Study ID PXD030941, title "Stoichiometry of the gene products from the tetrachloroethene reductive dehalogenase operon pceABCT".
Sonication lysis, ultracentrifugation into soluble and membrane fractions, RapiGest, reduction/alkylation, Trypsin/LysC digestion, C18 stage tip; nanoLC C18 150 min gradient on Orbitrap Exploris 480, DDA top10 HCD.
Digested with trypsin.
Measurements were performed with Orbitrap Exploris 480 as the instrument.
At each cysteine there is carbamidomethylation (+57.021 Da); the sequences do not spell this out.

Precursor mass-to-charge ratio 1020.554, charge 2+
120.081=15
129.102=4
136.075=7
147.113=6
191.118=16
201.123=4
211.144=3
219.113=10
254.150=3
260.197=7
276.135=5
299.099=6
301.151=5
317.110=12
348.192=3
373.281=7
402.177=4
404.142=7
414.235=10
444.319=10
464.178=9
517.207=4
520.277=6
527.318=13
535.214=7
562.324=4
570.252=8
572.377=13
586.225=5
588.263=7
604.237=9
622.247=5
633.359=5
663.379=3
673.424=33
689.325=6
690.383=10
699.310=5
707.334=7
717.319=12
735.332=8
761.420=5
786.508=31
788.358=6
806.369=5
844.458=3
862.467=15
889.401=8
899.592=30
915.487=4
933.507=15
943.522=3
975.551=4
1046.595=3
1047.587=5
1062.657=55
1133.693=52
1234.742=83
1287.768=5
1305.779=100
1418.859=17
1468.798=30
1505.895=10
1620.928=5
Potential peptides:
  AFGGSDSLATAYIITQAILK (confidence 0.99)
Chemical formula: C93H150N22O29
Intensity explained: 77%
Bond coverage: 17 of 19
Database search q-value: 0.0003
Order not shown by the fragments: A1-F2, G4-S5
Assignments:
m/z 120.08: Imm-F
m/z 129.10: y1-H2O
m/z 136.08: Imm-Y
m/z 147.11: y1
m/z 191.12: a2
m/z 201.12: int(SL)
m/z 219.11: b2
m/z 260.20: y2
m/z 276.14: b3
m/z 301.15: int(TQA)
m/z 317.11: int(GGSD)
m/z 348.19: int(AYI)
m/z 373.28: y3
m/z 402.18: b5-H2O
m/z 414.24: int(ITQA)
m/z 444.32: y4
m/z 517.21: b6-H2O
m/z 535.21: b6
m/z 572.38: y5
m/z 604.24: b7-H2O
m/z 622.25: b7
m/z 673.42: y6
m/z 707.33: a8
m/z 717.32: b8-H2O
m/z 735.33: b8
m/z 786.51: y7
m/z 788.36: b9-H2O
m/z 806.37: b9
m/z 889.40: b10-H2O
m/z 899.59: y8
m/z 1062.66: y9
m/z 1133.69: y10
m/z 1234.74: y11
m/z 1287.77: y12-H2O
m/z 1305.78: y12
m/z 1418.86: y13
m/z 1505.90: y14
m/z 1620.93: y15